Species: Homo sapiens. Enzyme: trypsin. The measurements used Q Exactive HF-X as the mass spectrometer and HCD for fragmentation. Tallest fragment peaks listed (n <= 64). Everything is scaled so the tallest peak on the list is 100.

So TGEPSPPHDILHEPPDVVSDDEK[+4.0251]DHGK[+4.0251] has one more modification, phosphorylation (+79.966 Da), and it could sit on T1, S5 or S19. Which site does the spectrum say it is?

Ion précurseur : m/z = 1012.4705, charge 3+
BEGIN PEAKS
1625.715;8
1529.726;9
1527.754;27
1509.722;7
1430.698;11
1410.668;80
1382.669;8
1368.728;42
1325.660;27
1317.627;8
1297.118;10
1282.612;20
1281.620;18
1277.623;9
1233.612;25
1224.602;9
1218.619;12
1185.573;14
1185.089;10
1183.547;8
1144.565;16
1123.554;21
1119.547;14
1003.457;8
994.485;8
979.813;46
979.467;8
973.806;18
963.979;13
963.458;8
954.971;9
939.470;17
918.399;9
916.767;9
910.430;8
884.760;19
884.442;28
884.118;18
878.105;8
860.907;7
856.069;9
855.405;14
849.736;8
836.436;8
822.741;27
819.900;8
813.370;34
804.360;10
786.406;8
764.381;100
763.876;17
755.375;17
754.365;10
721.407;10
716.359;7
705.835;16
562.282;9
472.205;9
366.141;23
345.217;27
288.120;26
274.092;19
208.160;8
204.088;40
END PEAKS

site: S19 | peptide: TGEPSPPHDILHEPPDVVS[+79.9663]DDEK[+4.0251]DHGK[+4.0251]. Localization to S19 is in line with y14²⁺ at 813.370, y22²⁺ at 1282.612 and b13 at 1410.668; localization to S5 is not. It is S19, and not T1, that fits b3 at 288.120, y14²⁺ at 813.370 and b13 at 1410.668.

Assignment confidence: almost certain
Peak labels:
208.160 → y2
288.120 → b3
345.217 → y3
366.141 → int VVS[+79.9663]
472.205 → b5
705.835 → b13²⁺
721.407 → y6
754.365 → b14²⁺
764.381 → y14-H3PO4²⁺
804.360 → y14-H2O²⁺
813.370 → y14²⁺
836.436 → y7
916.767 → y24³⁺
918.399 → b9
979.813 → precursor-H3PO4³⁺
1119.547 → y10-H3PO4
1144.565 → b11
1185.089 → y21-H3PO4²⁺
1218.619 → y11-H3PO4
1233.612 → y22-H3PO4²⁺
1281.620 → b12
1282.612 → y22²⁺
1297.118 → b24-H3PO4²⁺
1325.660 → y24-H3PO4²⁺
1382.669 → a13
1410.668 → b13
1430.698 → y13-H3PO4
1527.754 → y14-H3PO4
1625.715 → y14